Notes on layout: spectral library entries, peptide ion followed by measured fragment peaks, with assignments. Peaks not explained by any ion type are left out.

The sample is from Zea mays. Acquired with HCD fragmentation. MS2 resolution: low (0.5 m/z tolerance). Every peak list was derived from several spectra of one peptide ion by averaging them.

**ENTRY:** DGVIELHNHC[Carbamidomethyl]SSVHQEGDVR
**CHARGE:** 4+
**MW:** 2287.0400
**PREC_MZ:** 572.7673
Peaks
173.05	15% b2
175.15	24% y1
244.22	10% a3
272.19	15% b3
274.22	100% y2
446.33	9% y4
575.35	11% y5
637.51	9% y11^2
673.34	38% y17^3
703.44	21% y6
704.32	12% y6+i
831.56	9% y14^2
840.48	15% y7
$$$$
How sure: 99%